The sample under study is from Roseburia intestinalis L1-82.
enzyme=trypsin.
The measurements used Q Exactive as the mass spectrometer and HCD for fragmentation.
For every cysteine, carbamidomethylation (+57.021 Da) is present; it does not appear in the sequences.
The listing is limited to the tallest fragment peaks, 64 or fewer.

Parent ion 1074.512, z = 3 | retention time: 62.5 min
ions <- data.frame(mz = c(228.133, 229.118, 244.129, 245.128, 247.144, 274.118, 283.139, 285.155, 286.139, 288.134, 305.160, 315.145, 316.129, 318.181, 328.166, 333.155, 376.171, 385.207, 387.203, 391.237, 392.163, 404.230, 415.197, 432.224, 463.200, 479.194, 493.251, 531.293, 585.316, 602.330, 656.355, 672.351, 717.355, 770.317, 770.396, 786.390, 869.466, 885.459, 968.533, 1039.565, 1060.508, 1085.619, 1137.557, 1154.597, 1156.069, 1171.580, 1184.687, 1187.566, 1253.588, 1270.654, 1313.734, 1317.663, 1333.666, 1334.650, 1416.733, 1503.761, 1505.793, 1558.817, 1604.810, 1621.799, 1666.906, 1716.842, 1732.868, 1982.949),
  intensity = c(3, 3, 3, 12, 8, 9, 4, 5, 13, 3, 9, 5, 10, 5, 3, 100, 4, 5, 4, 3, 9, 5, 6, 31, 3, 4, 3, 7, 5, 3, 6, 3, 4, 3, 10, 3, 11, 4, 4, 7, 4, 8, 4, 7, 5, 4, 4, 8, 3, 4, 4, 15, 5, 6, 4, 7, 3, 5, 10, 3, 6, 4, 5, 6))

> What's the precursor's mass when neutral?
In daltons, 3220.514, from (m/z − 1.00728) × 3.

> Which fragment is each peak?
391.237 -> y3, 585.316 -> y5, 656.355 -> y6, 770.396 -> y7, 869.466 -> y8, 968.533 -> y9, 1039.565 -> y10, 1154.597 -> y11, 1317.663 -> y12, 1416.733 -> y13, 1503.761 -> y14, 1604.810 -> y15, 1732.868 -> y16, 1982.949 -> y18, 1187.566 -> y21^2, 333.155 -> b3, 432.224 -> b4, 531.293 -> b5, 602.330 -> b6, 717.355 -> b7, 315.145 -> b3-H2O, 316.129 -> b3-NH3, 415.197 -> b4-NH3, 305.160 -> a3, 404.230 -> a4, 245.128 -> internal-PF, 247.144 -> internal-FV, 285.155 -> internal-VNA, 286.139 -> internal-VAD, 318.181 -> internal-AFV, 376.171 -> internal-MPF, 385.207 -> internal-VVAD, 392.163 -> internal-PFM[+15.9949], 479.194 -> internal-PFM[+15.9949]S, 770.317 -> internal-PFM[+15.9949]SYQ

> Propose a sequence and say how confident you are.
NAFVVADMPFM[+15.9949]SYQTSVYDAVVNAGHLMK (high, 90%) or NAFVVADM[+15.9949]PFMSYQTSVYDAVVNAGHLMK (very low, 10%)
Localization is not certain.